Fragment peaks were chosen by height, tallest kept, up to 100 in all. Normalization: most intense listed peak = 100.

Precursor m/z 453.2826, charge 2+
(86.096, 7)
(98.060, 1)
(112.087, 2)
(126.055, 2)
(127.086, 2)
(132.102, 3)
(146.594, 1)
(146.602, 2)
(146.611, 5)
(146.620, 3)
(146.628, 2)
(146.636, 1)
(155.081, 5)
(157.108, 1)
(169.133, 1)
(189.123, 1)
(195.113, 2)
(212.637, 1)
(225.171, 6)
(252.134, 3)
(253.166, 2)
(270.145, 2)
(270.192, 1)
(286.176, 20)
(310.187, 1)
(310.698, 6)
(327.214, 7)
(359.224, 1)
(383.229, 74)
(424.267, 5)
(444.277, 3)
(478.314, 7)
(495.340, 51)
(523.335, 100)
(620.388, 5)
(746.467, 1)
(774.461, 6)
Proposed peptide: RLGPVPPGL
Est. probability: 99%
Other candidates: nothing close
Matched intensity: 90%; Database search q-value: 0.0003; Protein: E3 ubiquitin-protein ligase TRIM4 (TRIM4, Q9C037); Protein's organism: Homo sapiens; Residues the ladder does not order: R1-L2
Ion assignments: 86.10 imm. L/I | 112.09 imm. R-NH3 | 127.09 internal GP-CO | 132.10 y1 | 155.08 internal GP | 189.12 y2 | 195.11 internal PP | 212.64 b4++ | 252.13 internal PPG | 253.17 b2-NH3 | 270.19 b2 | 286.18 y3 | 310.19 b3-NH3 | 310.70 b6++ | 327.21 b3 | 359.22 b7++ | 383.23 y4 | 424.27 b4 | 444.28 p-H2O++ | 495.34 a5 | 523.34 b5 | 620.39 b6 | 746.47 a8 | 774.46 b8

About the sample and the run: Taxon: Homo sapiens. Sample conditions: run type: fraction series; strain: SK-N-MC expressing HLA-A*02:01; material: cells; health: Ewing sarcoma; treatment: interferon gamma; dose: 100 IU/mL; time: 24 h; extract: HLA class I peptides (bb7.2 immunoprecipitation); fraction: 9. There was no protease digestion in this experiment. Spectra were acquired by HCD fragmentation; the instrument was Orbitrap Fusion.